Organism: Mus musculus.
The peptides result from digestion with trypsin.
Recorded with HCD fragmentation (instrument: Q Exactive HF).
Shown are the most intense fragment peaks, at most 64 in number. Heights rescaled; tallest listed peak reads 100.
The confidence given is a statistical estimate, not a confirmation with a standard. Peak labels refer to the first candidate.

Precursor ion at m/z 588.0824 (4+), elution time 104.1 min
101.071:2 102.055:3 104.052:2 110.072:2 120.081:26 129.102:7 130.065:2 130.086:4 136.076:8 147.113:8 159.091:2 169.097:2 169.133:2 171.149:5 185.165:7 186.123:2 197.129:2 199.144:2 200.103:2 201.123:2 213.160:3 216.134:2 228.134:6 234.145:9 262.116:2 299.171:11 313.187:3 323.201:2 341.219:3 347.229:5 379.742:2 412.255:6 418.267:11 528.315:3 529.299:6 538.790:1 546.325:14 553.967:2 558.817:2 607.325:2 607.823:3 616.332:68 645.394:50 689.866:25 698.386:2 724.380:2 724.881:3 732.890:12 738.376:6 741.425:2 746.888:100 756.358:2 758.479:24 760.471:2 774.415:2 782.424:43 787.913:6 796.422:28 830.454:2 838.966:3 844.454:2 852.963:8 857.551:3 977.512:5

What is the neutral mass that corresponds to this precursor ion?
By the relation M = (m/z − 1.00728) × 4, M is 2348.300 Da.

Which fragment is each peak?
746.888 is b12(2+), 616.332 is b10(2+), 645.394 is y6, 796.422 is b13(2+), 120.081 is immonium F, 689.866 is b11(2+), 758.479 is y7, 546.325 is y5, 418.267 is y4, 299.171 is int(VQA), 234.145 is y2, 147.113 is y1, 852.963 is b14(2+), 185.165 is int(VI-CO), 129.102 is y1-H2O, 529.299 is y5-NH3, 228.134 is int(LN), 412.255 is int(IVQA), 787.913 is b13-NH3(2+), 738.376 is b12-NH3(2+), 347.229 is y3, 130.086 is y1-NH3, 528.315 is y5-H2O, 213.160 is int(VI), 313.187 is int(QAL), 341.219 is int(IVQ), 857.551 is y8, 607.823 is b10-NH3(2+), 323.201 is y6(2+), 844.454 is b14-NH3(2+), 101.071 is immonium Q, 201.123 is y4-NH3(2+), 200.103 is int(QA), 216.134 is y2-H2O, 262.116 is b2, 607.325 is b10-H2O(2+), 558.817 is b9(2+), 379.742 is y7(2+)

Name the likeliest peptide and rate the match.
FNRLNRLTTDFNVIVQALSK [very high, 99%]